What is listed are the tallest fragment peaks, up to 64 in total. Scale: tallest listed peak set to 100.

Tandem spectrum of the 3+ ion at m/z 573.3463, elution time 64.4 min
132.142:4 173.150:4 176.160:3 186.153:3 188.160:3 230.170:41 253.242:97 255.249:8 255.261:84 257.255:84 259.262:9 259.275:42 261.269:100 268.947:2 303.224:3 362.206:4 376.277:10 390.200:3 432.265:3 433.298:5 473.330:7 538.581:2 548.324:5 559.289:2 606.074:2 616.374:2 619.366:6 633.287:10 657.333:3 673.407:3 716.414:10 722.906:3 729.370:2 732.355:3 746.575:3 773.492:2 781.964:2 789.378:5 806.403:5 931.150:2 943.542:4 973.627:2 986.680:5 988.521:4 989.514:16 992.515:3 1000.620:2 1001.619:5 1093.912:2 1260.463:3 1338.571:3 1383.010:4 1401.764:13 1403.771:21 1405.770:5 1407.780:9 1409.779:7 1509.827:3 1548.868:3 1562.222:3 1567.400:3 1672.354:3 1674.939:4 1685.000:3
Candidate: (tmt)-C(cam)NEVGK(tmt)PVK(tmt)
Reliability: 85%
PTMs: a TMT 6/10/11-plex tag on the N-terminus, carbamidomethylation on C1, a TMT 6/10/11-plex tag on K6 and a TMT 6/10/11-plex tag on K9 | Formula: C67[13C]12H135N16[15N]3O20S | Monoisotopic mass: 1717.0165 Da | Precursor mass error: +0.3 ppm | Protein's organism: Mytilus galloprovincialis
Annotated peaks:
132.142 4 unknown
173.150 4 unknown
176.160 3 unknown
186.153 3 unknown
188.160 3 unknown
230.170 41 whole tag
253.242 97 unknown
255.249 8 unknown
255.261 84 unknown
257.255 84 unknown
259.262 9 unknown
259.275 42 unknown
261.269 100 unknown
268.947 2 unknown
303.224 3 unknown
362.206 4 a1
376.277 10 y1
390.200 3 b1
432.265 3 unknown
433.298 5 unknown
473.330 7 unknown
538.581 2 unknown
548.324 5 unknown
559.289 2 unknown
606.074 2 unknown
616.374 2 unknown
619.366 6 unknown
633.287 10 b3
657.333 3 unknown
673.407 3 unknown
716.414 10 unknown
722.906 3 unknown
729.370 2 unknown
732.355 3 b4
746.575 3 unknown
773.492 2 unknown
781.964 2 unknown
789.378 5 b5
806.403 5 unknown
931.150 2 unknown
943.542 4 unknown
973.627 2 unknown
986.680 5 y5
988.521 4 unknown
989.514 16 unknown
992.515 3 unknown
1000.620 2 unknown
1001.619 5 unknown
1093.912 2 unknown
1260.463 3 unknown
1338.571 3 unknown
1383.010 4 unknown
1401.764 13 unknown
1403.771 21 unknown
1405.770 5 unknown
1407.780 9 unknown
1409.779 7 unknown
1509.827 3 unknown
1548.868 3 unknown
1562.222 3 unknown
1567.400 3 unknown
1672.354 3 unknown
1674.939 4 unknown
1685.000 3 unknown
Further peaks fit a co-eluting peptide: (tmt)-K(tmt)ADVGAPADGK(tmt) [z=3] - 433.30 y2, 548.32 y3, 619.37 y4, 716.41 y5, 773.49 b3, 943.54 y8, 1000.62 b6

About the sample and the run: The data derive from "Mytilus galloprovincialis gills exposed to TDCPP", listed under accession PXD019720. This one is from Mytilus galloprovincialis. Sample details: run type: fraction series; material: gills; mixed conditions: control, solvent control (acetone) and TDCPP 10 µg/L at 7 and 28 days; extract: high pH reversed-phase peptide fraction; fraction: fraction 5. Digest: trypsin. Analysis was carried out on LTQ Orbitrap Elite.